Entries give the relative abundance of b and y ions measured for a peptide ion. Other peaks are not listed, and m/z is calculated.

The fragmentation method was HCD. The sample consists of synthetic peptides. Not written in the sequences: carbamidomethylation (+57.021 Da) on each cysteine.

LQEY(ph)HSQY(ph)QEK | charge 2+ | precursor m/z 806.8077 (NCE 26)
147.113 [46.0](y1) 242.150 [60.0](b2) 276.155 [44.0](y2)
371.193 [16.0](b3) 404.214 [15.0](y3) 614.222 [15.0](b4)
621.715 [25.0](y8++) 647.244 [26.0](y4) 686.236 [100.0](y9++)
733.755 [52.0](b10++) 751.281 [50.0](b5) 775.302 [19.0](y5)
862.334 [74.0](y6) 966.372 [17.0](b7) 999.393 [80.0](y7)
1209.401 [19.0](b8) 1242.423 [19.0](y8) 1337.460 [58.0](b9)
1466.503 [42.0](b10)

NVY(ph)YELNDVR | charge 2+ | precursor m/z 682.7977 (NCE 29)
175.119 [9.0](y1) 214.119 [73.0](b2) 274.187 [30.0](y2)
389.214 [5.0](y3) 457.148 [13.0](b3) 503.257 [13.0](y4)
616.341 [20.0](y5) 620.212 [2.0](b4) 625.776 [9.0](y9++)
745.384 [17.0](y6) 749.254 [3.0](b5) 908.447 [41.0](y7)
1151.477 [100.0](y8)

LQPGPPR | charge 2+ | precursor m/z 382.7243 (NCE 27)
242.150 [18.0](b2) 262.153 [27.0](y5++) 369.224 [3.0](y3)
426.246 [6.0](y4) 523.299 [100.0](y5)

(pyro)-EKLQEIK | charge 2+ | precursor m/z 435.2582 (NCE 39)
147.113 [100.0](y1) 240.134 [79.0](b2) 260.197 [62.0](y2)
353.218 [47.0](b3) 389.239 [17.0](y3) 481.277 [21.0](b4)
517.298 [19.0](y4) 610.320 [9.0](b5) 630.382 [27.0](y5)
723.404 [1.0](b6)

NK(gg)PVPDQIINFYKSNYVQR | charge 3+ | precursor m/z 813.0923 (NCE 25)
175.119 [1.0](y1) 357.188 [45.0](b2) 553.309 [3.0](b4)
650.362 [2.0](b5) 679.352 [1.0](y5) 716.373 [1.0](y11++)
766.384 [5.0](y6) 836.944 [4.0](y13++) 893.448 [1.0](b7)
894.479 [4.0](y7) 942.984 [54.0](y15++) 992.518 [4.0](y16++)
1006.532 [1.0](b8) 1041.044 [100.0](y17++) 1057.542 [4.0](y8)
1204.611 [2.0](y9) 1318.654 [5.0](y10) 1431.738 [2.0](y11)

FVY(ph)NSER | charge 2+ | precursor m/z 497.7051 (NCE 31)
175.119 [8.0](y1) 247.144 [10.0](b2) 304.162 [2.0](y2)
391.194 [6.0](y3) 424.171 [14.0](y6++) 490.174 [4.0](b3)
505.237 [13.0](y4) 748.266 [100.0](y5) 847.335 [26.0](y6)

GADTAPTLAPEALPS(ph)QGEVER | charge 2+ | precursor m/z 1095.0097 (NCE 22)
175.119 [5.0](y1) 416.178 [23.0](b5) 589.294 [7.0](y5)
614.278 [6.0](b7) 727.362 [49.0](b8) 798.399 [91.0](b9)
887.425 [98.0](y16++) 922.943 [9.0](y17++) 973.467 [8.0](y18++)
981.404 [78.0](y8) 1024.495 [6.0](b11) 1165.525 [7.0](y10)
1208.616 [54.0](b13) 1391.620 [100.0](y12) 1462.657 [32.0](y13)
1773.842 [9.0](y16)

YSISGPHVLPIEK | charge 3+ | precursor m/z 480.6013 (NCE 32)
147.113 [41.0](y1) 251.103 [25.0](b2) 276.155 [33.0](y2)
389.239 [5.0](y3) 418.255 [12.0](y7++) 466.782 [23.0](y8++)
486.292 [49.0](y4) 495.293 [33.0](y9++) 538.809 [100.0](y10++)
595.351 [65.0](y11++) 599.376 [25.0](y5) 638.867 [100.0](y12++)
698.445 [18.0](y6) 835.504 [9.0](y7) 932.556 [7.0](y8)
954.504 [2.0](b9) 989.578 [7.0](y9) 1076.610 [17.0](y10)

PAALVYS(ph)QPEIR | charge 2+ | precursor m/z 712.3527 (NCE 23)
169.097 [21.0](b2) 175.119 [22.0](y1) 240.134 [66.0](b3)
288.203 [17.0](y2) 353.218 [93.0](b4) 452.287 [100.0](b5)
514.298 [56.0](y4) 592.789 [5.0](y9++) 615.350 [25.0](b6)
628.308 [11.0](y10++) 642.357 [23.0](y5) 809.355 [33.0](y6)
910.407 [8.0](b8) 972.419 [81.0](y7) 1071.487 [68.0](y8)
1136.502 [8.0](b10) 1184.571 [26.0](y9) 1249.586 [10.0](b11)
1255.608 [21.0](y10)

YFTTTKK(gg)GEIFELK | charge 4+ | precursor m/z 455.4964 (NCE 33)
147.113 [97.0](y1) 260.197 [100.0](y2) 311.139 [28.0](b2)
389.239 [30.0](y3) 536.308 [93.0](y4) 603.348 [10.0](y9++)
649.392 [26.0](y5) 653.872 [25.0](y10++) 704.396 [21.0](y11++)
754.920 [21.0](y12++) 835.456 [31.0](y7) 1077.594 [11.0](y8)